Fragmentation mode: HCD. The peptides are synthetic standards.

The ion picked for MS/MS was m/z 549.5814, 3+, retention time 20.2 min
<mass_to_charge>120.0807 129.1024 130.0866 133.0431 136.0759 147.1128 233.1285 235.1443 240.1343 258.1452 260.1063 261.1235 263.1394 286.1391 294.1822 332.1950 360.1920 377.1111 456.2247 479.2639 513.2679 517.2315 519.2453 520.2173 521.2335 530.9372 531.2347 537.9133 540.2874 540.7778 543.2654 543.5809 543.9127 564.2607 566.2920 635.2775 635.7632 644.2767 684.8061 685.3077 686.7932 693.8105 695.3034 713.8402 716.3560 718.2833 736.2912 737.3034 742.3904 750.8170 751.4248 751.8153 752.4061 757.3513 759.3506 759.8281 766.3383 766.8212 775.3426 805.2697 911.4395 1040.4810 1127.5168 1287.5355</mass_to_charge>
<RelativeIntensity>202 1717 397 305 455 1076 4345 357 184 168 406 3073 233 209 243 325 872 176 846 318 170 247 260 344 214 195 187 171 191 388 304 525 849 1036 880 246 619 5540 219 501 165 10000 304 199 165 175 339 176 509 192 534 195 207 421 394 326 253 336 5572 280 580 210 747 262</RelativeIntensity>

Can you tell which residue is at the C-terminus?
That is lysine (K).

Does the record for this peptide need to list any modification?
Yes (carbamidomethylation on C4 and carbamidomethylation on C7).

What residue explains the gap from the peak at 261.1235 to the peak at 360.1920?
Subtraction gives 99.0685, which matches the residue mass of valine (V) (99.0684).

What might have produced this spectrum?
PYVC(+57.02)SEC(+57.02)GKSFGQK (0.99)

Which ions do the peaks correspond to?
120.0807,immonium F
129.1024,y1-H2O
130.0866,y1-NH3
133.0431,immonium C(cam)
136.0759,immonium Y
147.1128,y1
233.1285,a2
235.1443,internal YV-CO
240.1343,y4^2
258.1452,y2-NH3
260.1063,internal VC(+57.02)
261.1235,b2
263.1394,internal YV
332.1950,y3
360.1920,b3
377.1111,internal C(+57.02)SE
456.2247,y8^2
479.2639,y4
517.2315,y13^3
520.2173,b4
543.5809,parent-H2O^3
543.9127,parent-H2O^3 iso1
564.2607,y10^2
566.2920,y5
635.2775,y11-H2O^2
635.7632,y11-NH3^2
644.2767,y11^2
684.8061,y12-H2O^2
686.7932,b12^2
693.8105,y12^2
718.2833,b6-H2O
736.2912,b6
750.8170,b13^2
766.3383,y13-H2O^2
775.3426,y13^2
911.4395,y8
1040.4810,y9
1127.5168,y10
1287.5355,y11